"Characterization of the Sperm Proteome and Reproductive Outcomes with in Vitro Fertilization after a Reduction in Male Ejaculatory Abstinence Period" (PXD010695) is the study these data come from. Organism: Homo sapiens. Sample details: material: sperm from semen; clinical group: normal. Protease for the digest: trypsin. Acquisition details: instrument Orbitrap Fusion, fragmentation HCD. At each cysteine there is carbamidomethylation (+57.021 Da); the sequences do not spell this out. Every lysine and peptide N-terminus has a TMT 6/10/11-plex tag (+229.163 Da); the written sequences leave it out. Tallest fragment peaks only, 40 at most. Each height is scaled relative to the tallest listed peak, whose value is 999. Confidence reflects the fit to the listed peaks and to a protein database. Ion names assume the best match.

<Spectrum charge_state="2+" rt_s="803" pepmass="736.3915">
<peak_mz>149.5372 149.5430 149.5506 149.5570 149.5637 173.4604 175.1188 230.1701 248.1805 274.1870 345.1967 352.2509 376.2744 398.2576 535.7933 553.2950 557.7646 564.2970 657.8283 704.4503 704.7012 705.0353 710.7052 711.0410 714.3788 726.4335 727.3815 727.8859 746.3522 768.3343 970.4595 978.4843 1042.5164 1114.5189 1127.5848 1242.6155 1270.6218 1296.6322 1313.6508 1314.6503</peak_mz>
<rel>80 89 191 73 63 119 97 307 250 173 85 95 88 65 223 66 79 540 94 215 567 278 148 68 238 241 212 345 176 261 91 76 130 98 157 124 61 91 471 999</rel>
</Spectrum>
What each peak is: none made
Leading candidate: no peptide assigned